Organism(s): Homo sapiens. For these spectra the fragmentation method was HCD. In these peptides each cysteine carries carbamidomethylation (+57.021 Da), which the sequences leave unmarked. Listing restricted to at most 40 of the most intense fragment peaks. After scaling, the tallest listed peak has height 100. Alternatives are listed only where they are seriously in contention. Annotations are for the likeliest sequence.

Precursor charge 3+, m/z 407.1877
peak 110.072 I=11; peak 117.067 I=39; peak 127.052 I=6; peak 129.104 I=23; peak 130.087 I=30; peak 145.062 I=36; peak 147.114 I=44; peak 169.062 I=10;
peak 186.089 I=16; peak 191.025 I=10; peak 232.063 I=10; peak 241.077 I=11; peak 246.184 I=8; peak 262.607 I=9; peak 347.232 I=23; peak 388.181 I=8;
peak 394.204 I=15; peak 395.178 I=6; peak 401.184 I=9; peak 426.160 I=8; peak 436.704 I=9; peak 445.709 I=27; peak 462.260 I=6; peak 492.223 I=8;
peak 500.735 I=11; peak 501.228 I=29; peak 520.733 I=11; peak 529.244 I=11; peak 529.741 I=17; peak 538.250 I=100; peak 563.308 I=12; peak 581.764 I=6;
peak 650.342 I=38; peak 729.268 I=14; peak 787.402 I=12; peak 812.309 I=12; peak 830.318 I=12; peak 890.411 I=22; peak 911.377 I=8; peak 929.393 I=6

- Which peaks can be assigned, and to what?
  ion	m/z
y1	147.11
y2	246.18
y3	347.23
y4	462.26
y5	563.31
y6	650.34
y7	787.40
y7^2	394.20
y9^2	538.25
b2	145.06
y1-H2O	129.10
y1-NH3	130.09
y9-H2O^2	529.24
y9-NH3^2	529.74
b2-H2O	127.05
a2	117.07
precursor-H2O^3	401.18
int GQ	186.09
int QCH	426.16
immonium H	110.07

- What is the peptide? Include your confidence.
  SGQCHSTDTVK
How sure: high, 99%

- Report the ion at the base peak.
  The peak at m/z 538.250 is the ion y9^2, which here means the last 9 residues (QCHSTDTVK), charge 2+.

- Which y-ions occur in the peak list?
  y1, y2, y3, y4, y5, y6, y7 and y9.

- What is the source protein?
  E3 ubiquitin-protein ligase SMURF1 (SMURF1, Q9HCE7), residues 45 to 55 (other genes whose proteins hold it: 1).